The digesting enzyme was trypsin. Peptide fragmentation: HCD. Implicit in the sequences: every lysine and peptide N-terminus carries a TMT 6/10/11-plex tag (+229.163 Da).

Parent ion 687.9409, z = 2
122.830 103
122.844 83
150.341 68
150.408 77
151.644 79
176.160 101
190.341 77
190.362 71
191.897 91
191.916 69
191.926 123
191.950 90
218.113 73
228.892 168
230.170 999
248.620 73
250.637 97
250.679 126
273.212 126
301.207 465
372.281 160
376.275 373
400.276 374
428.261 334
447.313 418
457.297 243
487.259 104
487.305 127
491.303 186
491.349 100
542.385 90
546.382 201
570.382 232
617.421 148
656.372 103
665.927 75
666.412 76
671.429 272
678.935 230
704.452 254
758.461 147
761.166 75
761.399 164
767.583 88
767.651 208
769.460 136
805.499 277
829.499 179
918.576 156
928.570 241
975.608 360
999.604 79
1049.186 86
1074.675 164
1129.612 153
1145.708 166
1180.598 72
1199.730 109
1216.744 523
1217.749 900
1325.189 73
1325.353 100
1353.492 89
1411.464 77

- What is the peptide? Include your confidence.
  AVGLTSAVAK, 99%

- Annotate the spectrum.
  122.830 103 none
122.844 83 none
150.341 68 none
150.408 77 none
151.644 79 none
176.160 101 none
190.341 77 none
190.362 71 none
191.897 91 none
191.916 69 none
191.926 123 none
191.950 90 none
218.113 73 none
228.892 168 none
230.170 999 tag ion
248.620 73 none
250.637 97 none
250.679 126 none
273.212 126 a1
301.207 465 b1
372.281 160 a2
376.275 373 y1
400.276 374 b2
428.261 334 none
447.313 418 y2
457.297 243 b3
487.259 104 none
487.305 127 none
491.303 186 none
491.349 100 none
542.385 90 a4
546.382 201 y3
570.382 232 b4
617.421 148 y4
656.372 103 none
665.927 75 none
666.412 76 none
671.429 272 b5
678.935 230 prec-H2O²⁺
704.452 254 y5
758.461 147 b6
761.166 75 none
761.399 164 none
767.583 88 none
767.651 208 none
769.460 136 none
805.499 277 y6
829.499 179 b7
918.576 156 y7
928.570 241 b8
975.608 360 y8
999.604 79 b9
1049.186 86 none
1074.675 164 y9
1129.612 153 none
1145.708 166 none
1180.598 72 none
1199.730 109 none
1216.744 523 none
1217.749 900 none
1325.189 73 none
1325.353 100 none
1353.492 89 none
1411.464 77 none

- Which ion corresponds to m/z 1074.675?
  m/z 1074.675 is y9: the last 9 residues (VGLTSAVAK), charge 1+.